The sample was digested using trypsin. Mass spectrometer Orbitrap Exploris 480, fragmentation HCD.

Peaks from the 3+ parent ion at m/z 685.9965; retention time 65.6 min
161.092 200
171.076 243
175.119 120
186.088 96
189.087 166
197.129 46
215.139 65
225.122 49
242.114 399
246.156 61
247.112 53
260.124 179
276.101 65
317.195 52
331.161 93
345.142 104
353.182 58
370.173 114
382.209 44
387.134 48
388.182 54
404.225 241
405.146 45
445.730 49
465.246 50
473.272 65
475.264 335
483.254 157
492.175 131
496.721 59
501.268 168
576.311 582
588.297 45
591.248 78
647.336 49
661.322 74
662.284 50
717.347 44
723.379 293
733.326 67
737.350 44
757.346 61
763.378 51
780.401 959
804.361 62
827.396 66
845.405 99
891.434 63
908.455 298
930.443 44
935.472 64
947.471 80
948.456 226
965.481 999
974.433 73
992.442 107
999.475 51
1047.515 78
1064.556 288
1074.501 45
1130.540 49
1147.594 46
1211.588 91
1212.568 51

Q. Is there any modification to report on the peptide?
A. Yes, as follows: oxidation on M10.

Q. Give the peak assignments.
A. 161.092 (a2) | 171.076 (b2-H2O) | 175.119 (y1) | 186.088 (internal GQ) | 189.087 (b2) | 242.114 (b3-H2O) | 246.156 (y2) | 247.112 (internal M(ox)V) | 260.124 (b3) | 276.101 (internal QM(ox)) | 317.195 (y3) | 331.161 (b4) | 345.142 (internal SEQ) | 353.182 (y7-H2O^2+) | 370.173 (b5-H2O) | 387.134 (internal EQM(ox)-H2O) | 388.182 (b5) | 404.225 (y4) | 405.146 (internal EQM(ox)) | 445.730 (y9-H2O^2+) | 473.272 (a6) | 475.264 (y5) | 483.254 (b6-H2O) | 492.175 (internal SEQM(ox)) | 501.268 (b6) | 576.311 (y6) | 588.297 (b7) | 661.322 (y13-H2O^2+) | 717.347 (b8) | 723.379 (y7) | 763.378 (y8-NH3) | 780.401 (y8) | 827.396 (b9-H2O) | 845.405 (b9) | 891.434 (y9-NH3) | 908.455 (y9) | 947.471 (y10-H2O) | 948.456 (y10-NH3) | 965.481 (y10) | 974.433 (b10-H2O) | 992.442 (b10) | 1047.515 (y11-NH3) | 1064.556 (y11) | 1147.594 (y12-CH4SO) | 1211.588 (y12)

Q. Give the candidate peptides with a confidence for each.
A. TSAAGLSEQM(ox)VGQGFTASAAR
Match confidence: near certain

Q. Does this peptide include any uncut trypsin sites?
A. Missed sites: 0.

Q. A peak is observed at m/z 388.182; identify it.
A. Assignment for m/z 388.182: b5, i.e. the first 5 residues (TSAAG), charge 1+.

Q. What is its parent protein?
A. CAHS8 (RvY_03957-1, A0A1D1UQN2, Ramazzottius varieornatus), residues 52 to 72.

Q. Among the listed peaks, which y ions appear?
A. y1, y2, y3, y4, y5, y6, y7, y8, y9, y10, y11 and y12.